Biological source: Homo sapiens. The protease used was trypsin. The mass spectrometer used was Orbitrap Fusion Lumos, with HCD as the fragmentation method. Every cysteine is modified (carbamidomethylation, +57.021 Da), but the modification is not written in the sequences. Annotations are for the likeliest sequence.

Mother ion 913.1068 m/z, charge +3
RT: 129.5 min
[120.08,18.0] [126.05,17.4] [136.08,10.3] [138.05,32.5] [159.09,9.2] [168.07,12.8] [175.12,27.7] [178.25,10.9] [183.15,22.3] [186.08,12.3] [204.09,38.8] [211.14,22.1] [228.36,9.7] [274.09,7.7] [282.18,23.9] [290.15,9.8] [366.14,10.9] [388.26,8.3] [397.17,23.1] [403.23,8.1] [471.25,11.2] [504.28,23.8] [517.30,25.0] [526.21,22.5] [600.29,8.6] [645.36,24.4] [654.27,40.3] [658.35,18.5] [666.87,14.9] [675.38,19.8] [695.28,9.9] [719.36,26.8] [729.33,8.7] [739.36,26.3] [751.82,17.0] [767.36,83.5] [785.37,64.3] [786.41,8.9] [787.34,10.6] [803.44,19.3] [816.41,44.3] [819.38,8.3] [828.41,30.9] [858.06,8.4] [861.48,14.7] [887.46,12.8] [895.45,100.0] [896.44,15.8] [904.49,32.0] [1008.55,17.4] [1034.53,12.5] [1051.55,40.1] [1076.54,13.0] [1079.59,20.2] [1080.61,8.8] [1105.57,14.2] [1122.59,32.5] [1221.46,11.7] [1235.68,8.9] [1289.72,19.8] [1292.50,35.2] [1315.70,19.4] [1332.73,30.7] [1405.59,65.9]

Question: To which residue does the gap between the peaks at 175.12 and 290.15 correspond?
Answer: Observed difference: 115.03. Matching residue: aspartate (D). Residue mass: 115.03.

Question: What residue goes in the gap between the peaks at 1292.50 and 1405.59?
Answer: The residue matching the gap of 113.09 is leucine or isoleucine (L/I), residue mass 113.08.

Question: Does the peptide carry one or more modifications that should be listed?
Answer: Affirmative: carbamylation on K20.

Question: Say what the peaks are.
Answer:
- immonium F, 120.08
- y1+, 175.12
- internal ALP, 282.18
- y2+, 290.15
- y3+, 403.23
- y4+, 504.28
- y5-NH3+, 658.35
- y11++, 666.87
- y5+, 675.38
- b14++, 751.82
- y6-NH3+, 786.41
- y6+, 803.44
- y7-NH3+, 887.46
- y7+, 904.49
- y8-NH3+, 1034.53
- y8+, 1051.55
- y9-NH3+, 1105.57
- y9+, 1122.59
- b11+, 1221.46
- y10+, 1235.68
- b12+, 1292.50
- y11-NH3+, 1315.70
- y11+, 1332.73
- b13+, 1405.59

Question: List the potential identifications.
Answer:
1) GDTFSCMVGHEALPLAFTQK(+43.01)TIDR (confidence 0.90)